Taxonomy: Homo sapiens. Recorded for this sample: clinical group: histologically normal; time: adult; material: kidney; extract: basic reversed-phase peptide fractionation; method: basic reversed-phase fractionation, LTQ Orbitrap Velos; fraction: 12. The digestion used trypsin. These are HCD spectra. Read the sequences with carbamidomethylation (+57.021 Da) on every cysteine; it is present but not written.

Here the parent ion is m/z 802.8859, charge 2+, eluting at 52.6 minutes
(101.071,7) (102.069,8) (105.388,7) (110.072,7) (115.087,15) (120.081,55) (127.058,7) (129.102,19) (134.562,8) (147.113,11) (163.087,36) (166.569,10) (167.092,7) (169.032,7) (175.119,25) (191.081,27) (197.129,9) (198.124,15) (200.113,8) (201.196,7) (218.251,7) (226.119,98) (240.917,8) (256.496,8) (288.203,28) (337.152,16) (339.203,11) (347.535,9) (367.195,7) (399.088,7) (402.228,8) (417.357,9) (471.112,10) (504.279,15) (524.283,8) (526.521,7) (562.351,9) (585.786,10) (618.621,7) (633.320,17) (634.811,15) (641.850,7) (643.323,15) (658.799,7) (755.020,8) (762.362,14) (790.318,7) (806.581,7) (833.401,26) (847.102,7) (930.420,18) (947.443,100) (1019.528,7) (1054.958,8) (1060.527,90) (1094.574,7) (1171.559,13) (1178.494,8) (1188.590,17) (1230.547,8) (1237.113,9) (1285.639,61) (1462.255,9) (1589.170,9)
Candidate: (carb)-FEPQINAEESEIR [99%]
Modifications: carbamylation on the N-terminus
Precursor mass error: +5.9 ppm
Explained intensity: 68%
Backbone bonds with an ion: 11 of 12
Annotated peaks:
| m/z | ion |
|---|---|
| 101.071 | Q immonium |
| 120.081 | F immonium |
| 163.087 | a1 |
| 175.119 | y1 |
| 191.081 | b1 |
| 198.124 | int PQ-CO |
| 226.119 | int PQ |
| 288.203 | y2 |
| 339.203 | int PQI |
| 504.279 | y4 |
| 524.283 | int PQINA |
| 585.786 | y10-H2O²⁺ |
| 633.320 | y5 |
| 634.811 | y11-NH3²⁺ |
| 643.323 | y11²⁺ |
| 762.362 | y6 |
| 833.401 | y7 |
| 930.420 | y8-NH3 |
| 947.443 | y8 |
| 1060.527 | y9 |
| 1171.559 | y10-NH3 |
| 1188.590 | y10 |
| 1285.639 | y11 |